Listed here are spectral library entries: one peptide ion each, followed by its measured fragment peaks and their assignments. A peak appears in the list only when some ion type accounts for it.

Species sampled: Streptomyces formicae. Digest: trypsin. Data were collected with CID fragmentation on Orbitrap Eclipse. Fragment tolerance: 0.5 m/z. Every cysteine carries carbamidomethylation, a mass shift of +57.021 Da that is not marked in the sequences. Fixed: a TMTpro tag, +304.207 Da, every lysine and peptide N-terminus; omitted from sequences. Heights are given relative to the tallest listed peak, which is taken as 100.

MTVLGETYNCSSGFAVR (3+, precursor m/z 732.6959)
```text
1012.0 100.0 [b16++]
962.4 46.1 [b15++]
636.3 42.2 [y6+ or b3+]
926.9 36.3 [b14++]
997.4 35.7 [y9+]
591.2 33.0 [b8-H2O++]
749.4 32.1 [b4+]
345.2 30.2 [y3+]
549.3 28.4 [y5+]
935.5 28.1 [b6+]
723.4 21.5 [y7+]
936.5 19.1 [b6+ iso1]
883.4 16.8 [y8+]
750.4 15.9 [b4+ iso1]
274.2 15.6 [y2+]
1199.7 13.3 [b8+]
492.3 12.2 [y4+]
1036.5 11.8 [b7+]
884.3 11.3 [y8+ iso1]
737.8 10.6 [b10++]
1018.5 10.5 [b7-H2O+]
631.3 10.2 [y11++]
843.9 9.9 [b13-H2O++]
696.3 9.0 [y12++]
815.3 7.3 [b12-H2O++]
468.3 7.2 [b6++]
1019.5 7.1 [b7-H2O+ iso1]
```
Match probability: 99%

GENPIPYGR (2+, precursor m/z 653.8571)
```text
815.5 100.0 [b5+]
492.3 50.3 [y4+]
816.5 50.1 [y7+]
644.8 48.4 [precursor-H2O++]
605.3 45.6 [y5+ or b3+]
491.3 36.6 [b2+]
702.4 34.9 [y6+]
475.3 26.2 [y4-NH3+]
787.5 16.7 [a5+]
1132.6 15.7 [b8+]
1075.6 10.3 [b7+]
799.4 8.0 [y7-NH3+]
463.3 6.0 [a2+]
817.5 6.0 [y7+ iso1]
362.2 5.9 [b1+]
945.5 5.8 [y8+]
493.2 4.9 [y4+ iso1]
```
Match probability: 99%

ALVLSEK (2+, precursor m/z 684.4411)
```text
588.4 100.0 [b3+]
780.5 94.0 [y4+]
667.4 70.6 [y3+]
992.6 62.0 [y6+]
451.4 60.8 [y1+]
879.6 60.8 [y5+]
701.5 59.6 [b4+]
489.3 57.6 [b2+]
376.2 47.1 [b1+]
675.3 43.1 [precursor-H2O++]
917.5 35.6 [b6+]
580.4 30.3 [y2+]
788.4 19.0 [b5+]
781.5 17.9 [y4+ iso1]
649.3 14.2 [y3-H2O+]
348.2 10.1 [a1+]
668.4 10.1 [y3+ iso1]
589.4 9.3 [b3+ iso1]
993.5 9.2 [y6+ iso1]
560.5 7.6 [a3+]
899.5 7.5 [b6-H2O+]
770.5 7.1 [b5-H2O+]
918.5 7.0 [b6+ iso1]
```
Match probability: 99%